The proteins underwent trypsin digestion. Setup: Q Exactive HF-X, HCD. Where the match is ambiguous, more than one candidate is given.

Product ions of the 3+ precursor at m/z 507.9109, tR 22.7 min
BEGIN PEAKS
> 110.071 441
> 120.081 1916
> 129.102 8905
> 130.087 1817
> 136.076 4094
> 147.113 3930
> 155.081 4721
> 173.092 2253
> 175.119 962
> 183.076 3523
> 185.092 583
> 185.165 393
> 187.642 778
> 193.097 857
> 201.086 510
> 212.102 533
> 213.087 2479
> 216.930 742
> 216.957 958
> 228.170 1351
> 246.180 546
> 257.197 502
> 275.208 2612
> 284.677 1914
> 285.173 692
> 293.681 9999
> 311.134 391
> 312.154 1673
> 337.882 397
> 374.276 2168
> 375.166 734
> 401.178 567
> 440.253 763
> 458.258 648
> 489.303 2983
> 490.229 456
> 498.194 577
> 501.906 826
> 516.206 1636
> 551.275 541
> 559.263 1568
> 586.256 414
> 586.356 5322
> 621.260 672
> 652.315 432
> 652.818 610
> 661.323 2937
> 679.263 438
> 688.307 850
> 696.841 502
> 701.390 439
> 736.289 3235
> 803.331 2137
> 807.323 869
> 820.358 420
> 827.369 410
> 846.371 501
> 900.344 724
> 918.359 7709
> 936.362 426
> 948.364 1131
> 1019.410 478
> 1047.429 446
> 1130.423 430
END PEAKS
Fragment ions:
  147.113 y1+ +K
  275.208 y2+ +K
  374.276 y3+ +V
  187.642 y3++
  489.303 y4+ +D
  586.356 y5+ +P
  293.681 y5++
  701.390 y6+ +D
  551.275 y9++ +RED
  661.323 y11++ +GY
  696.841 y12++ +A
  201.086 b2+ +EA
  936.362 b8+
  688.307 b12++
  129.102 y1-H2O+
  130.087 y1-NH3+
  257.197 y2-H2O+
  284.677 y5-H2O++
  652.315 y11-H2O++
  183.076 b2-H2O+
  559.263 b5-H2O+
  803.331 b7-H2O+
  918.359 b8-H2O+
  173.092 a2+
  501.906 p-H2O+++
  185.092 int DP-CO
  213.087 int DP
  228.170 int VK
  312.154 int PDV
  401.178 int RED
  440.253 int PDVK
  516.206 int REDD
  136.076 Y immonium
  652.818 y11-H2O++ iso1
Best match: EAGYREDDPDVKK
Match confidence: 99%
Theoretical neutral mass: 1520.7107 Da
Precursor neutral mass: 1520.711 Da